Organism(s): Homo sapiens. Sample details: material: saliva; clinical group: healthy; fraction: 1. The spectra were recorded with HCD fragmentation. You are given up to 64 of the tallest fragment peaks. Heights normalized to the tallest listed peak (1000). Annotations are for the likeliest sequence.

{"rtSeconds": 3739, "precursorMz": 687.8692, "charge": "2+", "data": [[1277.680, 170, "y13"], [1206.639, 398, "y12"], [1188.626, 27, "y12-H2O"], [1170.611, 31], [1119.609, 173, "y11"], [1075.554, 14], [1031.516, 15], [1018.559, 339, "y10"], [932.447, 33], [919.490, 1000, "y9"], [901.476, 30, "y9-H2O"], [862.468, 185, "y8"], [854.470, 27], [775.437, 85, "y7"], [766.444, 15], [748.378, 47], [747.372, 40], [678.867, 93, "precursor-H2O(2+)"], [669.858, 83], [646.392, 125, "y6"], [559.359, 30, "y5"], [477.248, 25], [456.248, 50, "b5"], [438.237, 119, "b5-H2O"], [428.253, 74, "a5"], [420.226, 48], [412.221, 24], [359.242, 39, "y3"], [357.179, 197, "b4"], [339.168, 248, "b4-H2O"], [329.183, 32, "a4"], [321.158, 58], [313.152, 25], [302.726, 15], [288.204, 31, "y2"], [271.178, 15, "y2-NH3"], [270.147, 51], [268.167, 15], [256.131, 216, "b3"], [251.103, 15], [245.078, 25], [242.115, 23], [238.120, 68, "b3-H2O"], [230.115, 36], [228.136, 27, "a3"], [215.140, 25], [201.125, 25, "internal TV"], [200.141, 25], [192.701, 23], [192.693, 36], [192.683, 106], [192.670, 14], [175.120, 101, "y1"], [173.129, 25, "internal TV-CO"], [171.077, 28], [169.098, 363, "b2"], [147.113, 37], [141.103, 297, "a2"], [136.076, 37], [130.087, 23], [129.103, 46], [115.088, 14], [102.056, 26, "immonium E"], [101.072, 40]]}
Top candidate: PASTVGSESSLALR 99%
Modifications: none | Calculated mass: 1373.7151 Da | Precursor error: +6.4 ppm | Explained intensity: 80% | Backbone bonds with an ion: 12 of 13 | Source protein: Scavenger receptor cysteine-rich domain-containing protein DMBT1 (DMBT1, Q9UGM3) | Species: Homo sapiens | Precursor neutral mass: 1373.724 Da